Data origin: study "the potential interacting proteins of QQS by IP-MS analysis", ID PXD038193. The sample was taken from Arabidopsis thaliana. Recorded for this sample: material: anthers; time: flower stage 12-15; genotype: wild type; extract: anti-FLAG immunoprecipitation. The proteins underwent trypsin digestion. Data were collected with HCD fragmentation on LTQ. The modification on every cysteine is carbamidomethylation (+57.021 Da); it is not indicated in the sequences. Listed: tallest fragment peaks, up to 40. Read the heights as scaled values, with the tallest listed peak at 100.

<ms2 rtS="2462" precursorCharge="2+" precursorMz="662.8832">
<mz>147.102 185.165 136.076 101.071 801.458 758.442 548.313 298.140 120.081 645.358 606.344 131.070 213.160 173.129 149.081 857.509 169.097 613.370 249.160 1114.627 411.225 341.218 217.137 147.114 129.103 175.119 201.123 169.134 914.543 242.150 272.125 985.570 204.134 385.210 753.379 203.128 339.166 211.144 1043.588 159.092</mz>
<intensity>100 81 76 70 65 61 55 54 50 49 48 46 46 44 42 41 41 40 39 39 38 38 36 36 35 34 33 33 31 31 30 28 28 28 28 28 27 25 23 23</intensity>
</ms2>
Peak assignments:
ion	m/z
y(1)	175.119
y(7)	801.458
y(8)	914.543
y(9)	1043.588
y(10)	1114.627
y(11)++	606.344
b(2)	211.144
b(4)	411.225
imm(Q)	101.071
Possible peptides:
* IPAELGTLQNLR	confident
Mods: none | Matched intensity: 22% | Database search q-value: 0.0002 | Neutral mass: 1323.752 Da | Order not fixed by the main ion series: G6-L11
Looks chimeric with: VLQQVIEQLQK (2+, m/z 663.39): y(1) 147.114, b(2) 213.160, b(3) 341.218, y(5) 645.358, y(6) 758.442, y(7) 857.509, y(8) 985.570